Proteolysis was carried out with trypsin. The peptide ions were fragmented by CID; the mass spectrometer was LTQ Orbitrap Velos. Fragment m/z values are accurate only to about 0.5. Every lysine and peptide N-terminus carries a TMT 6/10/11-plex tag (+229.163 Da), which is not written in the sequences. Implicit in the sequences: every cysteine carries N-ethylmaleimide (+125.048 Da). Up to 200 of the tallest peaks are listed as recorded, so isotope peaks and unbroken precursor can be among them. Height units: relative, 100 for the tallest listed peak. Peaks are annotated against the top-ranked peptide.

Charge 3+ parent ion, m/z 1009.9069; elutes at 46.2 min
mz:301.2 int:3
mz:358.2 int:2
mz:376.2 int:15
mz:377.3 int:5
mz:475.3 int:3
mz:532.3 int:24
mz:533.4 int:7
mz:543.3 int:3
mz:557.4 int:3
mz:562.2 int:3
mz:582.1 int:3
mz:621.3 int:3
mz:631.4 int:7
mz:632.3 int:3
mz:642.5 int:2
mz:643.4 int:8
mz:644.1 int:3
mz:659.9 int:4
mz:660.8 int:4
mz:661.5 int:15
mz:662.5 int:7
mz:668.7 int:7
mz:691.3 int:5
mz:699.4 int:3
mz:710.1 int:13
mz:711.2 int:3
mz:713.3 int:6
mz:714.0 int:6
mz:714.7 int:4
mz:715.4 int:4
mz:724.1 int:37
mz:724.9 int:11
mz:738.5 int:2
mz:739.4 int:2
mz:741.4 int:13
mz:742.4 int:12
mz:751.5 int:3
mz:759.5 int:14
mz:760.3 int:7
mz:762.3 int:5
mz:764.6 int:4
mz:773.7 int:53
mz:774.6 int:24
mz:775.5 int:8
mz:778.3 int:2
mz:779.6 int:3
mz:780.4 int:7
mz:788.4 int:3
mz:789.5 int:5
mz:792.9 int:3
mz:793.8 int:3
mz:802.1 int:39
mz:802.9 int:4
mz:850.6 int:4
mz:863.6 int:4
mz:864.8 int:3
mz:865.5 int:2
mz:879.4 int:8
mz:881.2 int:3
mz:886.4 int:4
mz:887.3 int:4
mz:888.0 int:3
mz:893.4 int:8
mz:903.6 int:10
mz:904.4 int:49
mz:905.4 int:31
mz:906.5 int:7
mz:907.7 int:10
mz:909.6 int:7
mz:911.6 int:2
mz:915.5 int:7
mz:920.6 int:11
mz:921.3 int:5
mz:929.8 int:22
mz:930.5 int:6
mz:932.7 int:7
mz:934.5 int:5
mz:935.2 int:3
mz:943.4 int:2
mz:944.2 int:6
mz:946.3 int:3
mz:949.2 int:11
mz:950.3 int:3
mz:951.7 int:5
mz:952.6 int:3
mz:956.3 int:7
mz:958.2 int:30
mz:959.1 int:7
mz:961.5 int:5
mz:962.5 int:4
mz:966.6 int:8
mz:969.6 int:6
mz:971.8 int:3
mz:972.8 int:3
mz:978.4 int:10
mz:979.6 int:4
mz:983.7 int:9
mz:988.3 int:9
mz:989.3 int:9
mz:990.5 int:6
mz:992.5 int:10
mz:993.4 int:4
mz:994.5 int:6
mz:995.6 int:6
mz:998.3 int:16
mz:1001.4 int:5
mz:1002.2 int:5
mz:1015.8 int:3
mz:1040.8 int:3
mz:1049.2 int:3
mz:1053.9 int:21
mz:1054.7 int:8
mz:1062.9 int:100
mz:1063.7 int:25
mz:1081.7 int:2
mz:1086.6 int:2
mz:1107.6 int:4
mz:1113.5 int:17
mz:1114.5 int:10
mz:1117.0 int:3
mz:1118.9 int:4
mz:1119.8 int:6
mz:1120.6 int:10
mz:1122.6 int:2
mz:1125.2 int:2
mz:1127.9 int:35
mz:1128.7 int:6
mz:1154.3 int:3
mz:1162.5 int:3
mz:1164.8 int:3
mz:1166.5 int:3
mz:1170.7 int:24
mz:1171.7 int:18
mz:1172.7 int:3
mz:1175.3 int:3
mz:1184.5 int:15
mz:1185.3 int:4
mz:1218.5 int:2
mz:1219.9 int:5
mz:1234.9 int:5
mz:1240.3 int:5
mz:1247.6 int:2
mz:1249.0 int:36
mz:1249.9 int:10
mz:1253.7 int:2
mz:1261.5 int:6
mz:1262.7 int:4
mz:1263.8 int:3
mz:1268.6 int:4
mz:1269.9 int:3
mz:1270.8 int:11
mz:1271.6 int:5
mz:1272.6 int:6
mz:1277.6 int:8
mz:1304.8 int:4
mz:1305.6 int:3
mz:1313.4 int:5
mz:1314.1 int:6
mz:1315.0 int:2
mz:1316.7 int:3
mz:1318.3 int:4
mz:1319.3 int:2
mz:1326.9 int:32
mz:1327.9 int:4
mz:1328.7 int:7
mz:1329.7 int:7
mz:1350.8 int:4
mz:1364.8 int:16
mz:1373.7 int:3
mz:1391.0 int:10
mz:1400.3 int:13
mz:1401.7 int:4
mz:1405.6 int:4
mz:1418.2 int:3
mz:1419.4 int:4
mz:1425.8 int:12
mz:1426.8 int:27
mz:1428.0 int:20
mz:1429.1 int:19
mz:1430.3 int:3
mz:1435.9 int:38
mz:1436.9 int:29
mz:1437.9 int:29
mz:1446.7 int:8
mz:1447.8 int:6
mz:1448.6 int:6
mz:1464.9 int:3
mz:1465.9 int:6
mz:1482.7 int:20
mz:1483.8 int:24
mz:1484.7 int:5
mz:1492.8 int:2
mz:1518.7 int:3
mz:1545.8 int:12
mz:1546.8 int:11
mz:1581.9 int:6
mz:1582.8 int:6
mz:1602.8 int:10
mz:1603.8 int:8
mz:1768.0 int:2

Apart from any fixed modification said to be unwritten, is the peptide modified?
No, none.

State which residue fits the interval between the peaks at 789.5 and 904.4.
The spacing comes out at 114.9. That corresponds to aspartate (D), residue mass 115.0.

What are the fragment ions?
{"376.2": "y1", "475.3": "y2", "532.3": "y3", "903.6": "y6", "1113.5": "y8", "1170.7": "y9", "1328.7": "y11", "1425.8": "y12", "1482.7": "y13", "1581.9": "y14", "1062.9": "y17²⁺", "1120.6": "y18²⁺", "301.2": "b1", "789.5": "b6", "904.4": "b7", "1446.7": "b10", "724.1": "b10²⁺", "1545.8": "b11", "773.7": "b11²⁺", "1602.8": "b12", "802.1": "b12²⁺", "879.4": "b14²⁺", "929.8": "b15²⁺", "958.2": "b16²⁺", "1127.9": "b19²⁺", "1249.0": "b21²⁺", "1277.6": "b22²⁺", "1326.9": "b23²⁺", "920.6": "b15-H2O²⁺", "949.2": "b16-H2O²⁺", "661.5": "y4 or b5", "1184.5": "y19²⁺ or b20²⁺", "377.3": "y1 13C", "533.4": "y3 13C", "905.4": "b7 13C", "1114.5": "y8 13C", "1171.7": "y9 13C", "1447.8": "b10 13C", "1546.8": "b11 13C", "1582.8": "y14 13C", "1603.8": "b12 13C"}

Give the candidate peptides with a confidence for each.
ATSTAQDKGQVGPGTGPLELEGVK
How sure: secure
Alternative assignments: nothing close

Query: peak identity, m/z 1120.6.
m/z 1120.6 = y18²⁺; the last 18 residues (DKGQVGPGTGPLELEGVK), charge 2+.

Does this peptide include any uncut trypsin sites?
After K8; 1 in total.

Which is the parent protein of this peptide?
Vasorin (Vasn, Q9CZT5), residues 605 to 628.